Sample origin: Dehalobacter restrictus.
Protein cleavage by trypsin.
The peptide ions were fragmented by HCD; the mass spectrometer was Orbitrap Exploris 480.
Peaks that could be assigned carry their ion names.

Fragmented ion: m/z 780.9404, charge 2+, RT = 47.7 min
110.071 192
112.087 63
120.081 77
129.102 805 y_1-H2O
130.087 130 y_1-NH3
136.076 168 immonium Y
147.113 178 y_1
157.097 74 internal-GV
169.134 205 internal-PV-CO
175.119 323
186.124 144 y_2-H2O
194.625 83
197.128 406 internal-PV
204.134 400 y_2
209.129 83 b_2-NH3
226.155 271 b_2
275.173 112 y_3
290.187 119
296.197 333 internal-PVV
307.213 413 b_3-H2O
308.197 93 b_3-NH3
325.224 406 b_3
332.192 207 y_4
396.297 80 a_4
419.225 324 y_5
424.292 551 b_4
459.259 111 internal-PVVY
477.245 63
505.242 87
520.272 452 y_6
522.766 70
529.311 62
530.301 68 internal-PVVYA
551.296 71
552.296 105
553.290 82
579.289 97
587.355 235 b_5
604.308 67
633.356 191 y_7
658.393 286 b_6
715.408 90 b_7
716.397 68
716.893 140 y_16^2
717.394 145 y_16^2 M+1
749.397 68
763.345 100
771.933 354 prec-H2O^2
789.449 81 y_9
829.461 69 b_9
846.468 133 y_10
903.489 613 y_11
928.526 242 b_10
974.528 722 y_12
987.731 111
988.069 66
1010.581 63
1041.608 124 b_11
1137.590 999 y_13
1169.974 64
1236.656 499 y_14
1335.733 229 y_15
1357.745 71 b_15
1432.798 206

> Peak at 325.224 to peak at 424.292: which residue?
Here the gap is 99.068, a match for valine (V) with its residue mass of 99.068.

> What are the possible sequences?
{"KPVVYAGGGVITSGAGK": 0.99}

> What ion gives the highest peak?
The peak at m/z 1137.590 belongs to y_13, i.e. the last 13 residues (YAGGGVITSGAGK), charge 1+.

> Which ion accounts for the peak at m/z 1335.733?
The peak at m/z 1335.733 is assigned to y_15, which represents the last 15 residues (VVYAGGGVITSGAGK), charge 1+.

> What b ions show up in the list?
b2, b3, b4, b5, b6, b7, b9, b10, b11 and b15.

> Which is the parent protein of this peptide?
Acetolactate synthase (ilvB, A0A857DJV9), residues 230 to 246.